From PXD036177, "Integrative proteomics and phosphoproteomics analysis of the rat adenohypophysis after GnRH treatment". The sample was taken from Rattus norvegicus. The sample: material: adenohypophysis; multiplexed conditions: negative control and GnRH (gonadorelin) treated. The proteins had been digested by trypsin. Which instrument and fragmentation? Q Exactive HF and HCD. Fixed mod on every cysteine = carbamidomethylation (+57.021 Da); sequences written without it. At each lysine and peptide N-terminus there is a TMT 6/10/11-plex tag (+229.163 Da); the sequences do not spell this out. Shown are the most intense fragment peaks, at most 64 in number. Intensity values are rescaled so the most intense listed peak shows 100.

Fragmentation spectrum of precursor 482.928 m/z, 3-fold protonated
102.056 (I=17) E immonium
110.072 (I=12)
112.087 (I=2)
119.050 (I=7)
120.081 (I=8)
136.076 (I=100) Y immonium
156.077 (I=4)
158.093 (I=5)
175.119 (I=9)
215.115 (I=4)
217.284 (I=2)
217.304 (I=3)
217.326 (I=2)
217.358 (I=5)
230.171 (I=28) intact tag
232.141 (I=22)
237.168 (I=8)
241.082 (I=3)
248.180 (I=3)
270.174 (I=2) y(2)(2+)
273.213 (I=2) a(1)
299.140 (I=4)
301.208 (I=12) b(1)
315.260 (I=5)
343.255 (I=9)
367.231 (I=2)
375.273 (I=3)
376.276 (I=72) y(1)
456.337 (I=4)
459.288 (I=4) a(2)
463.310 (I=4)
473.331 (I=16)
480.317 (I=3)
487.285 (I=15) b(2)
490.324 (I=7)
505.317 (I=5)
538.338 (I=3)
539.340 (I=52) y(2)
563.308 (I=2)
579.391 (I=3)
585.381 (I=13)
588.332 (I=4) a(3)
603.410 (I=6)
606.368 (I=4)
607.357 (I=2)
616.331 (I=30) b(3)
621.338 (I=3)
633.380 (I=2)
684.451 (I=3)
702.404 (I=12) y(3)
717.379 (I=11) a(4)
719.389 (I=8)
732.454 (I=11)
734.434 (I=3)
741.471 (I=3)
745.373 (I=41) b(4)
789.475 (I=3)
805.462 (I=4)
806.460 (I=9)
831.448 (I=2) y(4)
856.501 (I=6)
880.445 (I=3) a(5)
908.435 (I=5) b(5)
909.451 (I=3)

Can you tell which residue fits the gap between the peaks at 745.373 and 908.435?
Here the gap is 163.062, a match for tyrosine (Y) with its residue mass of 163.063.

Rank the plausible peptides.
AWEEYYK
Match confidence: 99%

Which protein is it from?
Far upstream element-binding protein 1 (Fubp1, Q32PX7), residues 580 to 586; number of other genes with the same peptide: 1.

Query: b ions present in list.
b1, b2, b3, b4 and b5.